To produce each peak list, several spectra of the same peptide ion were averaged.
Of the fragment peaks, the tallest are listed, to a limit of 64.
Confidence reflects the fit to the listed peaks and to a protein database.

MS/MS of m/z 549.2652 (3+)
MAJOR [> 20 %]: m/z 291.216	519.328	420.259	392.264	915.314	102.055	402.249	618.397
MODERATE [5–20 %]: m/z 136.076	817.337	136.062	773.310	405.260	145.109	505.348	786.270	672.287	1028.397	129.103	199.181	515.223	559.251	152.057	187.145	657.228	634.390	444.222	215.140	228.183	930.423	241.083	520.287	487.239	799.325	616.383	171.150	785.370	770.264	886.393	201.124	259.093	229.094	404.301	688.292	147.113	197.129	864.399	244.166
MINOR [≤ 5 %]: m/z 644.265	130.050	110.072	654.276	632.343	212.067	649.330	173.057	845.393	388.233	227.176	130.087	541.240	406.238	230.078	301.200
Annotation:
E immonium: 102.055
tag ion: 145.109
internal EE-H2O: 241.083
internal EE: 259.093
y1: 291.216
y2-H2O: 402.249
y2: 420.259
b3-H3PO4: 444.222
y3: 519.328
b4-H3PO4: 559.251
y4: 618.397
b4: 657.228
b5-H3PO4: 688.292
b5: 786.270
b6-H3PO4: 817.337
b6: 915.314
b7-H3PO4: 930.423
b7: 1028.397
Candidate sequences:
1. [iTRAQ4plex]-DT[Phospho]TDEELVVEK[iTRAQ4plex] [tentative, 60%]
2. [iTRAQ4plex]-DTT[Phospho]DEELVVEK[iTRAQ4plex] [tentative, 40%]
The peaks do not settle the modification site.

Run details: Taxonomy: Plasmodium falciparum. Dissociation method: HCD.